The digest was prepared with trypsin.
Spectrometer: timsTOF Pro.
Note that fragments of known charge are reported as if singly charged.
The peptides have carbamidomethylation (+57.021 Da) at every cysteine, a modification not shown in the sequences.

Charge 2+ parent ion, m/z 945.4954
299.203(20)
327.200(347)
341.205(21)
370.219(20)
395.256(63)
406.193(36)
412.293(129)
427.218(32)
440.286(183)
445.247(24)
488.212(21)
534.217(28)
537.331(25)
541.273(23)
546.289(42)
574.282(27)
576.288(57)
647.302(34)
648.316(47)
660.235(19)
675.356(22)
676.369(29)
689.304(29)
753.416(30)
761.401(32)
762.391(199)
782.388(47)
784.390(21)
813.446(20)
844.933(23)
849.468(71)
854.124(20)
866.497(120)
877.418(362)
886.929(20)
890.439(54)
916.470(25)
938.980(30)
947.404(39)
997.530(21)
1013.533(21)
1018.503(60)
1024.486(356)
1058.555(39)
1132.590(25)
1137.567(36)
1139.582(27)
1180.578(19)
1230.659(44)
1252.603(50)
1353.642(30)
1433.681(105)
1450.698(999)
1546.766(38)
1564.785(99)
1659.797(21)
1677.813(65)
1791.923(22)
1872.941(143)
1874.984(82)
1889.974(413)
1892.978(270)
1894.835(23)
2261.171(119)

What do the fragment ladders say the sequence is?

The precursor's neutral mass is 1888.976 Da, given m/z 945.4954 and charge 2+.

y ions read from the C-terminal end; the starting point is water plus a proton (19.018):
y? 445.247: +426.229 = residues not identified by this step
y? 576.288: +131.041 = M
y? 675.356: +99.068 = V
y? 762.391: +87.035 = S
y? 877.418: +115.027 = perhaps D
y? 1024.486: +147.068 = F
y? 1137.567: +113.081 = L/I
y? 1252.603: +115.036 = D
y? 1353.642: +101.039 = T
y? 1450.698: +97.056 = P
y? 1677.813: +227.115 = possibly L/I + N, or Q + V (order not shown)
The gap from the last y ion to the whole peptide (MH+) is 212.17, which corresponds to possibly L/I + V (order not shown)

Take a proton (1.007) as the start and read the b series from the N-terminus:
b? 327.200: +326.193 = residues not identified by this step
b? 440.286: +113.086 = L/I
b? 537.331: +97.045 = P
b? 753.416: +216.085 = possibly D + T, or E + S (order not shown)
b? 866.497: +113.081 = L/I

b 327.200 plus y 1677.813 differs from the neutral mass plus two protons by 114.02 = N

Reading, N- to C-terminus: [gap 212.17]NLPTDLF[gap 115.027]SVM[gap 426.229] (unresolved stretches are given as masses). Mass does not tell L from I, so L stands for either.

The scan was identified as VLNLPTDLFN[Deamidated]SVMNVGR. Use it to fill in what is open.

The gap of 212.17 is VL, calculated 212.152.
The gap of 115.027 is N[Deamidated], calculated 115.027.
The gap of 426.229 is NVGR, calculated 426.234.
Whole peptide: calculated 1888.972 Da, measured 1888.976.

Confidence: confident, 99%
Matched peaks: 299.203 [a(3)], 327.200 [b(3)], 412.293 [a(4)], 427.218 [int LPTD], 440.286 [b(4)], 445.247 [y(4)], 537.331 [b(5)], 574.282 [int PTDLF], 576.288 [y(5)], 675.356 [y(6)], 753.416 [b(7)], 762.391 [y(7)], 782.388 [y(14) 2+], 849.468 [b(8)-NH3], 866.497 [b(8)], 877.418 [y(8)], 1024.486 [y(9)], 1137.567 [y(10)], 1252.603 [y(11)], 1353.642 [y(12)], 1433.681 [y(13)-NH3], 1450.698 [y(13)], 1546.766 [y(14)-NH3], 1659.797 [y(15)-H2O], 1677.813 [y(15)], 1889.974 [parent]